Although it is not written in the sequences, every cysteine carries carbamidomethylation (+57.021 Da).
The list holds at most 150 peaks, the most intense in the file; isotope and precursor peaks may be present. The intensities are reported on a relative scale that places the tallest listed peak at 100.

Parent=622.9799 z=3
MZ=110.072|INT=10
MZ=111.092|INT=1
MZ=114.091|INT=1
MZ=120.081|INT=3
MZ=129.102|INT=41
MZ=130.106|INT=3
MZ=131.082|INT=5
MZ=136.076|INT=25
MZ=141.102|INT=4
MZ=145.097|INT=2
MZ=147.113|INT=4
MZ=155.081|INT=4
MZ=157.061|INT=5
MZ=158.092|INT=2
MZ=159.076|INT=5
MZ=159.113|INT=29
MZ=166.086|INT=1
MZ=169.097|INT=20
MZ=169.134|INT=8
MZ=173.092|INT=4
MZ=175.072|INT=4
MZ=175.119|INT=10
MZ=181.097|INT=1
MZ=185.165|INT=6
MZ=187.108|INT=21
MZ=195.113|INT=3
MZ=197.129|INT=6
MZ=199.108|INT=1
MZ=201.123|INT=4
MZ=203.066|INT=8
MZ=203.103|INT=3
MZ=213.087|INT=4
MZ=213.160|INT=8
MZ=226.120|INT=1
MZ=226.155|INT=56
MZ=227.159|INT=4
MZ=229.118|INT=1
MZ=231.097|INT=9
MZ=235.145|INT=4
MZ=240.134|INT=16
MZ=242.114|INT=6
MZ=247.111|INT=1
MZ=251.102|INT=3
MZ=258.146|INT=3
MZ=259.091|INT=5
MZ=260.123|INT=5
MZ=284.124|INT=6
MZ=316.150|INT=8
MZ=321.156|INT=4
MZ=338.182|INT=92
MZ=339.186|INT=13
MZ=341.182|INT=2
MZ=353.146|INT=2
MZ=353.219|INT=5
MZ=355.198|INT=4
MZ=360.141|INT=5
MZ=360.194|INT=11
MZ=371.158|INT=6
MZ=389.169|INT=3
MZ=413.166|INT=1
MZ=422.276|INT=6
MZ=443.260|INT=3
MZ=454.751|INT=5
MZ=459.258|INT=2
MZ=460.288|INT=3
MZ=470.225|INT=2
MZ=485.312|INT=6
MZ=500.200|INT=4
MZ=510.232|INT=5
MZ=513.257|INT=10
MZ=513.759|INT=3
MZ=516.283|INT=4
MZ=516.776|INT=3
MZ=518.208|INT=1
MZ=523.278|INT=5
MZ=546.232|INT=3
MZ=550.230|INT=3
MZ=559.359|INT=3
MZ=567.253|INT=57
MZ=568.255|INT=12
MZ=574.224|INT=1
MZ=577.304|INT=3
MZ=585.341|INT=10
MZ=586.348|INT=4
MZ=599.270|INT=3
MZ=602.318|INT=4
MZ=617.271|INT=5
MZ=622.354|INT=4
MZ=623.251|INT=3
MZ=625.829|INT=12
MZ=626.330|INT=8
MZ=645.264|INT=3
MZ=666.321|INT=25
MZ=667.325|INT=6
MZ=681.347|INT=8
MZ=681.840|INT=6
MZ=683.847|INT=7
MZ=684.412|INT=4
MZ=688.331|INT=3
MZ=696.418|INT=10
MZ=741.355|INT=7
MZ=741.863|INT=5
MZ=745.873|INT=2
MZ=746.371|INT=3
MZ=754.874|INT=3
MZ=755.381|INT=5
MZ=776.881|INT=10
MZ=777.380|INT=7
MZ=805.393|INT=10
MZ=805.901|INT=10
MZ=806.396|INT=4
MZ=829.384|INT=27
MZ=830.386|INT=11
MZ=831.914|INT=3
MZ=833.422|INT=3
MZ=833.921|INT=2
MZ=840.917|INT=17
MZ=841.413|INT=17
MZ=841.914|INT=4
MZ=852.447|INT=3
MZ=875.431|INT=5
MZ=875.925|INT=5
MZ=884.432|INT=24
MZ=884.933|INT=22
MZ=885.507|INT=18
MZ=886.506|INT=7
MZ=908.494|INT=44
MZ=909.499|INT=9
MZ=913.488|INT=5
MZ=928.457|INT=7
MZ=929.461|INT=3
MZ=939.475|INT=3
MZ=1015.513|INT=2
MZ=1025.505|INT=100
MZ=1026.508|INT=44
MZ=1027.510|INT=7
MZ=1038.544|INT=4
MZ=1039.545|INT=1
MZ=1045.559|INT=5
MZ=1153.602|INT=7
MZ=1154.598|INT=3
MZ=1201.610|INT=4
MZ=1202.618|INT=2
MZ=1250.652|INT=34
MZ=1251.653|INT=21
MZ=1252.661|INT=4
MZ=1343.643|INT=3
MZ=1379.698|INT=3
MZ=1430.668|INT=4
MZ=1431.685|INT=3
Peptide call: VSATEEPKPVYVGGDYR - very strong
Modifications: none; Chemical formula: C83H127N21O28; Error: +1.0 ppm; Cleavages seen: 15 of 16; Residues the ladder does not order: G14-D15
Peaks accounted for: 131.082: internal SA-28; 136.076: immonium Y; 145.097: internal AT-28; 155.081: internal AT-18; 158.092: y1-17; 159.076: internal SA; 159.113: a2; 169.097: b2-18; 169.134: internal PV-28; 173.092: internal AT; 175.119: y1; 187.108: b2; 197.129: internal PV; 203.103: internal TE-28; 213.087: internal TE-18; 226.155: internal PK; 227.159: internal PK isotope; 231.097: internal TE; 240.134: b3-18; 242.114: internal SAT-18; 258.146: b3; 259.091: internal EE; 260.123: internal SAT; 321.156: y2-17; 338.182: y2; 339.186: y2 isotope; 341.182: b4-18; 355.198: internal EPK; 360.141: internal TEE; 360.194: internal PVY; 389.169: internal SATE; 422.276: internal PKPV; 459.258: internal PVYV; 470.225: b5-18; 510.232: y4; 513.257: y9^2; 513.759: y9^2 isotope; 516.283: internal PVYVG; 550.230: y5-17; 567.253: y5; 568.255: y5 isotope; 577.304: y10^2; 585.341: internal PKPVY; 586.348: internal PKPVY isotope; 599.270: b6-18; 625.829: y11^2; 626.330: y11^2 isotope; 666.321: y6; 667.325: y6 isotope; 681.347: y12-18^2; 681.840: y12-17^2; 684.412: internal PKPVYV; 745.873: y13-18^2; 746.371: y13-18^2 isotope; 754.874: y13^2; 805.393: y14^2; 805.901: y14^2 isotope; 806.396: y14^2 2nd isotope; 829.384: y7; 830.386: y7 isotope; 831.914: y15-18^2; 840.917: y15^2; 841.413: y15^2 isotope; 841.914: y15^2 2nd isotope; 875.431: y16-18^2; 875.925: y16-18^2 isotope; 884.432: y16^2; 884.933: y16^2 isotope; 928.457: y8; 929.461: y8 isotope; 939.475: b9; 1025.505: y9; 1026.508: y9 isotope; 1027.510: y9 2nd isotope; 1038.544: b10; 1039.545: b10 isotope; 1153.602: y10; 1154.598: y10 isotope; 1201.610: b11; 1202.618: b11 isotope; 1250.652: y11; 1251.653: y11 isotope; 1252.661: y11 2nd isotope; 1379.698: y12

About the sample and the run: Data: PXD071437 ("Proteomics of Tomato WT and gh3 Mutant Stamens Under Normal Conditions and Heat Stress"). The sample comes from Solanum lycopersicum. Conditions of this sample: strain: Micro-Tom; material: stamens from 10 mm floral buds. Proteolysis was carried out with trypsin. Which instrument? Q Exactive.